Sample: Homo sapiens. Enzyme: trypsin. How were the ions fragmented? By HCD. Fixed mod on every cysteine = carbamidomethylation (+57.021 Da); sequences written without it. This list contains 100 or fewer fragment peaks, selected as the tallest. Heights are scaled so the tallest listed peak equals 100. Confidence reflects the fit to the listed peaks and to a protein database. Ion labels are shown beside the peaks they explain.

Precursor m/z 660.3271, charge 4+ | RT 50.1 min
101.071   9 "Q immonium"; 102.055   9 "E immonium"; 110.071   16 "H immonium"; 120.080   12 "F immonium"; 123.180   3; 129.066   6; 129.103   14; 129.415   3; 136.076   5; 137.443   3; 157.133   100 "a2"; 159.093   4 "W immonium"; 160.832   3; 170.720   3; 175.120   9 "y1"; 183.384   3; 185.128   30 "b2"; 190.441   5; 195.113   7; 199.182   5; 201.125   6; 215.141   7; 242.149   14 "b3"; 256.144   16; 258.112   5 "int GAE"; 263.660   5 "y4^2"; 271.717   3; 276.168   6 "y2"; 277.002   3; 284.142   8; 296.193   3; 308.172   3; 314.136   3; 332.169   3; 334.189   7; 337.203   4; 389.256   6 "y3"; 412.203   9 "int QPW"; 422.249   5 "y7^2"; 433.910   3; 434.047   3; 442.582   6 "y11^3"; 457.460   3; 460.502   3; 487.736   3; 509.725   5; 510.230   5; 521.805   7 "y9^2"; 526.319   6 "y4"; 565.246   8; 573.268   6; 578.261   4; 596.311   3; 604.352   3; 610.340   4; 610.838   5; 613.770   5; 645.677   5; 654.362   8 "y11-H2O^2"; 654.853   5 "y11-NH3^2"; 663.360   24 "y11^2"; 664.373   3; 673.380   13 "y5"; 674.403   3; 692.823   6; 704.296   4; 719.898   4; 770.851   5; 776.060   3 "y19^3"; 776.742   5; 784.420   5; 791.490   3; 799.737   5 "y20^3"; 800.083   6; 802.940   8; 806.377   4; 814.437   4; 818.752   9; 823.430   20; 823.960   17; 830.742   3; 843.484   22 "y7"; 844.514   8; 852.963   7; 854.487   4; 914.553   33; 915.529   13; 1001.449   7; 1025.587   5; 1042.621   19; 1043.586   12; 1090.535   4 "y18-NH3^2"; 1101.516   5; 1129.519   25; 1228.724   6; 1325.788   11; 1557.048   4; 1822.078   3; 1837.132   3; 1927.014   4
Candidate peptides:
  AIGAEECRPNSQPWQAGLFHLTR	90%
Elemental formula: C115H176N36O34S
Mass error: -2.9 ppm
Species: Homo sapiens
Measured neutral mass: 2637.279 Da